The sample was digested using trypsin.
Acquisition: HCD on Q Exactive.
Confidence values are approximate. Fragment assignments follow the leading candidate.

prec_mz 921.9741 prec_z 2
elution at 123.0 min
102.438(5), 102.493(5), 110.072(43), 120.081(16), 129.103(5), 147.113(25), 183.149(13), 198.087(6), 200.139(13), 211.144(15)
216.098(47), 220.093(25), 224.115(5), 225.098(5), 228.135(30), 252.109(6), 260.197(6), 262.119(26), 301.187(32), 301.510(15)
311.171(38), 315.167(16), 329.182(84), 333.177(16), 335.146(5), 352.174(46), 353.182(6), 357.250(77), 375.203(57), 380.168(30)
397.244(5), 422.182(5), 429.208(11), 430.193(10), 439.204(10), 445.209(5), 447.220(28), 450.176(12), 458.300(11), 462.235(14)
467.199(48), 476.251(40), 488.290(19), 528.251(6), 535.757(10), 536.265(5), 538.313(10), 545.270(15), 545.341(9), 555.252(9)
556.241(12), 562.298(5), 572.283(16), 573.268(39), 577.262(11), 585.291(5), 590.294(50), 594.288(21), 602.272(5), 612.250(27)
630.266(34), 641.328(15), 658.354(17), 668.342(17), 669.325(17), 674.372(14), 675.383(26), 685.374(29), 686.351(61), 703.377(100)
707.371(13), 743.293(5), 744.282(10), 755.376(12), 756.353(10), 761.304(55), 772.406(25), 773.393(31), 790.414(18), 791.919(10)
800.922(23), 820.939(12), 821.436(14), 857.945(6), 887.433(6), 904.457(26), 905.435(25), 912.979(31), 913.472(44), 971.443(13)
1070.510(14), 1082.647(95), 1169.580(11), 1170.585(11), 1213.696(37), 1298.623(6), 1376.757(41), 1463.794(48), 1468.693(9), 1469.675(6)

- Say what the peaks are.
  147.113: y1 | 260.197: y2 | 357.250: y3 | 458.300: y4 | 674.372: y6 | 1082.647: y10 | 1213.696: y11 | 1376.757: y12 | 1463.794: y13 | 800.922: y14²⁺ | 857.945: y15²⁺ | 380.168: b4 | 467.199: b5 | 630.266: b6 | 761.304: b7 | 971.443: b9 | 1070.510: b10 | 535.757: b10²⁺ | 1169.580: b11 | 585.291: b11²⁺ | 1298.623: b12 | 129.103: y1-H2O | 791.919: y14-H2O²⁺ | 225.098: b3-H2O | 450.176: b5-NH3 | 612.250: b6-H2O | 743.293: b7-H2O | 744.282: b7-NH3 | 1468.693: b14-H2O | 1469.675: b14-NH3 | 352.174: a4 | 439.204: a5 | 602.272: a6 | 912.979: parent-H2O²⁺ | 913.472: parent-NH3²⁺ | 110.072: immonium H | 1170.585: b11 13C

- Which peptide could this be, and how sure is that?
    GANHSYMPIVVESTPLK (99%)

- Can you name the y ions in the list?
  y1, y2, y3, y4, y6, y10, y11, y12, y13, y14 and y15.

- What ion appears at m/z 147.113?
  The peak at m/z 147.113 is assigned to y1, which represents the last residue (K), charge 1+.

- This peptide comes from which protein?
  Cytochrome c oxidase subunit 2 (MT-CO2, P18944, Gallus gallus), residues 200 to 216 (shared; other genes: 1).

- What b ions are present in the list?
  b4, b5, b6, b7, b9, b10, b11 and b12.